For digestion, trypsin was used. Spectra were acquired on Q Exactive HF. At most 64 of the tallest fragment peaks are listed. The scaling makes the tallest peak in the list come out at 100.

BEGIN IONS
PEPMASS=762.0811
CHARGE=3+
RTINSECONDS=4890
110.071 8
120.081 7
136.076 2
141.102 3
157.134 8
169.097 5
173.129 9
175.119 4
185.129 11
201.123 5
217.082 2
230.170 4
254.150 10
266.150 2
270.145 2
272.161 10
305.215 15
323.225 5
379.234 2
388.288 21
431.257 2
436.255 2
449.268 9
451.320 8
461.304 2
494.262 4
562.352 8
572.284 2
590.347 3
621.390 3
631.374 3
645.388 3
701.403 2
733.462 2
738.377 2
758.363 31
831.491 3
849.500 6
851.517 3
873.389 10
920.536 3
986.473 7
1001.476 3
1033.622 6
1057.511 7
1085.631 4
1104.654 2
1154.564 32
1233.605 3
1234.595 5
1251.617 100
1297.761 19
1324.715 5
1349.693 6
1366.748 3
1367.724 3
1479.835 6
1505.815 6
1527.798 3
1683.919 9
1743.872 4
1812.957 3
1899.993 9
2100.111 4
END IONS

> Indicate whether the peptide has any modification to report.
Reportable modification: yes; a TMTpro tag on K7.

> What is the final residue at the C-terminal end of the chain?
The residue is arginine (R).

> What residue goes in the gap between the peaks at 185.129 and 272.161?
Observed 87.032, residue mass 87.032, matched to serine (S).

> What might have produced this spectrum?
LASLSEK[TMTpro]PPAIDWAYYR
Certainty: 99%
Alternative assignments: none found

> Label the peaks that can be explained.
imm Y = 136.08; PA-CO internal = 141.10; a2 = 157.13; PA internal = 169.10; SL-CO internal = 173.13; y1 = 175.12; b2 = 185.13; SL internal = 201.12; SE internal = 217.08; b3-H2O = 254.15; PPA internal = 266.15; b3 = 272.16; whole tag = 305.22; PPAI internal = 379.23; PPAID internal = 494.26; EK[TMTpro] internal = 562.35; y4 = 572.28; y5 = 758.36; y6 = 873.39; y7 = 986.47; b7 = 1033.62; y8 = 1057.51; y9 = 1154.56; y10-H2O = 1233.61; y10-NH3 = 1234.60; y10 = 1251.62; y11 = 1683.92; y12 = 1812.96; y13 = 1899.99; y15 = 2100.11